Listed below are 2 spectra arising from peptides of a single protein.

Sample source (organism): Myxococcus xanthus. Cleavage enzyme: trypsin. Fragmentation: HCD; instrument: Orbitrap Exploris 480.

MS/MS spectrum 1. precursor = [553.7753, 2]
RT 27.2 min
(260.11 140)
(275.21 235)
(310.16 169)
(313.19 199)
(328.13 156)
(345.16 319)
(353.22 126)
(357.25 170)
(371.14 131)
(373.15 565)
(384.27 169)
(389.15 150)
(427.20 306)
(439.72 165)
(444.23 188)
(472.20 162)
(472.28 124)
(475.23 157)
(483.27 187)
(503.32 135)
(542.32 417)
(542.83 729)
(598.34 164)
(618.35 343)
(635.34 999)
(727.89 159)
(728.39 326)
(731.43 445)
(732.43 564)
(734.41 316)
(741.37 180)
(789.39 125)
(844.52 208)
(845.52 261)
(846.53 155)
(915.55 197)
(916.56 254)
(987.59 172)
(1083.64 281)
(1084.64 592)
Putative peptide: [Gln->pyro-Glu]-QNFVYDIPK
Confidence: probable
Fragment annotation: {"635.34": "y5", "373.15": "b3", "345.16": "a3", "734.41": "y6", "357.25": "y3", "472.28": "y4"}

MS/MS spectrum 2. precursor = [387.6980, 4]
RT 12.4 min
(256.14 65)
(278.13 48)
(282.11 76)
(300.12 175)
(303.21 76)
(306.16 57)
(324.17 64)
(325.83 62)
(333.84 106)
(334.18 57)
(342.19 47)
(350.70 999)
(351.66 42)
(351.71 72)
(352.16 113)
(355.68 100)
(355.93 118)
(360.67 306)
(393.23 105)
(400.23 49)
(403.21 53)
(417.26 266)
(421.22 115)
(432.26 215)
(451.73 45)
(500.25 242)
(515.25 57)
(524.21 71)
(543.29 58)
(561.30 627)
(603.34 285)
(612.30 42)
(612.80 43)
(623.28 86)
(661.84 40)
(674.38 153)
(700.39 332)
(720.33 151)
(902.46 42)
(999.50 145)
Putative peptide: GAPVSHPSDPWNKR
Confidence: confident
Fragment annotation: {"350.70": "y5 2+", "700.39": "y5", "603.34": "y4", "417.26": "y3", "500.25": "y8 2+", "300.12": "int. PSD", "999.50": "y8", "355.93": "y12 4+ isotope", "421.22": "int. PVSH", "333.84": "y8 3+", "355.68": "y12 4+", "623.28": "b12 2+", "282.11": "int. PSD-H2O", "303.21": "y2", "324.17": "int. VSH", "306.16": "int. VSH-H2O", "400.23": "y3-NH3", "342.19": "y5-NH3 2+", "451.73": "y7 2+", "612.80": "y10 2+ isotope", "612.30": "y10 2+", "661.84": "y11 2+"}

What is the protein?
NADH-quinone oxidoreductase subunit I (nuoI, Q1D8T0).

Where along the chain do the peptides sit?
QNFVYDIPK (166-174), GAPVSHPSDPWNKR (178-191).

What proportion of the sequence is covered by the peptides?
The peptides include 23 of the 254 residues of the protein (9%).